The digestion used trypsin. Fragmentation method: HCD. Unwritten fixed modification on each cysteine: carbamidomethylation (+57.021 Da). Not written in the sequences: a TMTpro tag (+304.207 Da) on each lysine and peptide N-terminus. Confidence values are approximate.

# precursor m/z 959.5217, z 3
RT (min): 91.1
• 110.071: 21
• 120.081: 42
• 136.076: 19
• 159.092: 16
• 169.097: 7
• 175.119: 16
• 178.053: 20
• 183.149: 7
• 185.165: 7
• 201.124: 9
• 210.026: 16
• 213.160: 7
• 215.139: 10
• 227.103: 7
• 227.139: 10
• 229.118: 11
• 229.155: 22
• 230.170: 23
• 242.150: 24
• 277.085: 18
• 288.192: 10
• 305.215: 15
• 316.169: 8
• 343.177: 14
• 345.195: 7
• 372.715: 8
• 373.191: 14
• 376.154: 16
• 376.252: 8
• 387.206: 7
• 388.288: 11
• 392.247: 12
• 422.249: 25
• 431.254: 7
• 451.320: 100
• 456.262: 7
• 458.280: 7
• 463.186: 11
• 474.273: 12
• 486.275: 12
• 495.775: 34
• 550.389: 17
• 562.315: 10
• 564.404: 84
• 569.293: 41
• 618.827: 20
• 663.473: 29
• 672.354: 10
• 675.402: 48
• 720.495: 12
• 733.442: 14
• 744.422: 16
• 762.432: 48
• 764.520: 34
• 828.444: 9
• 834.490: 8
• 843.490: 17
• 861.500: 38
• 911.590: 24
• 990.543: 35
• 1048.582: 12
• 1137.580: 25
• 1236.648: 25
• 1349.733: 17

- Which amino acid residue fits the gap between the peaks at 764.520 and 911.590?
  For a gap of 147.070, the match is phenylalanine (F), with residue mass 147.068.

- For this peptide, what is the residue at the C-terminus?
  K (lysine).

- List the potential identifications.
    AEGISVEM[Oxidation]VIVEDDSAFTVLK | 0.99

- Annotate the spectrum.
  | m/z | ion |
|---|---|
| 120.081 | imm. F |
| 185.165 | int(VI-CO) |
| 201.124 | int(IS) |
| 213.160 | int(VI) |
| 229.118 | int(VE) |
| 277.085 | int(EM[Oxidation]) |
| 305.215 | whole tag |
| 376.154 | int(VEM[Oxidation]) |
| 376.252 | b1 |
| 451.320 | y1 |
| 463.186 | int(SVEM[Oxidation]) |
| 562.315 | b3 |
| 564.404 | y2 |
| 663.473 | y3 |
| 675.402 | b4 |
| 744.422 | b5-H2O |
| 762.432 | b5 |
| 764.520 | y4 |
| 843.490 | b6-H2O |
| 861.500 | b6 |
| 911.590 | y5 |
| 990.543 | b7 |
| 1137.580 | b8 |
| 1236.648 | b9 |
| 1349.733 | b10 |

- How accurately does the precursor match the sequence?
  The expected m/z is 959.5201, making the error +1.6 ppm.

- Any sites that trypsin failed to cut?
  There are none.